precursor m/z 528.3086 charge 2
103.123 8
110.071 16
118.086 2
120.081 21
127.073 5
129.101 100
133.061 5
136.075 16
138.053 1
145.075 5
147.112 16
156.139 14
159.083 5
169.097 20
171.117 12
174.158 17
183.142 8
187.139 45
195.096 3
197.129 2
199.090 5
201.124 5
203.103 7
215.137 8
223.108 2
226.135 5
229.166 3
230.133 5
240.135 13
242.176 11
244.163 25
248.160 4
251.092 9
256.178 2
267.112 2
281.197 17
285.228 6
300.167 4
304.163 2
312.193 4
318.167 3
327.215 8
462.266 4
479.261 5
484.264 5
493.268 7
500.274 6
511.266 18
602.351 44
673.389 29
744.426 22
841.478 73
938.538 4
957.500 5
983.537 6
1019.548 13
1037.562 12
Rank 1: TLPAAPGSLTK - firm
Modified residues: none
Elemental formula: C47H82N12O15
Monoisotopic mass: 1054.6023 Da
Precursor error: +0.4 ppm
Bond coverage: 6 of 10
Measured neutral mass: 1054.603 Da
Specificity: one end was not made by the enzyme
Residues the ladder does not order: T1-L2, P6-L9
Identified fragments: 129.101 -> y1-H2O; 147.112 -> y1; 197.129 -> b2-H2O; 215.137 -> b2; 240.135 -> PAA internal; 248.160 -> y2; 312.193 -> b3; 602.351 -> y6; 673.389 -> y7; 744.426 -> y8; 841.478 -> y9

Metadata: Cleavage enzyme: trypsin.